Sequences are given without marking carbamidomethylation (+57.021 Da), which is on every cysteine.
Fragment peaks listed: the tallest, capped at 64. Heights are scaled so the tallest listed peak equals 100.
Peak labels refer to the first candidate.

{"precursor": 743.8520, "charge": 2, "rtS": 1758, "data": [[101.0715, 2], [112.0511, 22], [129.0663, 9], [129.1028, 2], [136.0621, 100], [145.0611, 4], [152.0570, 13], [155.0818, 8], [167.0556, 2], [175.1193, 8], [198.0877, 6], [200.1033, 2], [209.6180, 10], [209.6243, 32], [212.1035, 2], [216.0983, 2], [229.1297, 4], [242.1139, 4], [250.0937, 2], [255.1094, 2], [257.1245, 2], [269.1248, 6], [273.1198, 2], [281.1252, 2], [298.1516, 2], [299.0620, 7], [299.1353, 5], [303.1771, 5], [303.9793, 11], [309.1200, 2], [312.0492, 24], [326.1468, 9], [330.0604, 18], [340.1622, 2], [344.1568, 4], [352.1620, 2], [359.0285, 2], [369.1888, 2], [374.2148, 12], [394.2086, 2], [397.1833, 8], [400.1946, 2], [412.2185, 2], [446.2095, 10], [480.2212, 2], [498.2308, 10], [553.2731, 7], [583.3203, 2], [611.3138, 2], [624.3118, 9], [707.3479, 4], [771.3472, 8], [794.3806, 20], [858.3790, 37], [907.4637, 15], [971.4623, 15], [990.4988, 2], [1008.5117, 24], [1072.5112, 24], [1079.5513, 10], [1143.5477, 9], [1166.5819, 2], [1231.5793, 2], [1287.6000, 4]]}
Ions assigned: 175.1193 is y1 +R | 303.1771 is y3 +GA | 374.2148 is y4 +A | 771.3472 is y7 +M(diox)AY | 858.3790 is y8 +S | 971.4623 is y9 +L | 1072.5112 is y10 +T | 1143.5477 is y11 +A | 1287.6000 is y13 +GS | 129.0663 is b2 +AG | 200.1033 is b3 +A | 257.1245 is b4 +G | 344.1568 is b5 +S | 229.1297 is y2-NH3 | 326.1468 is b5-H2O | 397.1833 is b6-H2O | 498.2308 is b7-H2O | 611.3138 is b8-H2O | 101.0715 is a2 | 198.0877 is int AGS-H2O | 216.0983 is int AGS | 273.1198 is int GAGS
Possible identities:
- AGAGSATLSM(diox)AYAGAR (confidence 0.85)
PTMs: dioxidation on M10; Calculated mass: 1485.6882 Da; Error: +0.8 ppm; Matched intensity: 31%; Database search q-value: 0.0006; Protein match: Malate dehydrogenase, mitochondrial (Mdh2, P08249); Residues: 242-257; Stretches of unproven order: A1-G2, M10-Y12, G14-A15

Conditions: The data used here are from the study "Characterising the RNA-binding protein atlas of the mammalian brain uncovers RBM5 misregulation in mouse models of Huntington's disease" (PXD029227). This sample is of Mus musculus origin. The sample: material: brain hemisphere dissociated cells; genotype: wild type (R6/2 littermate); treatment: UV cross-linked (254 nm); extract: oligo(dT) pull-down of RNA-bound peptides; method: Q Exactive HF, C18 nanoLC, DDA. Digested with trypsin. For these spectra the fragmentation method was HCD.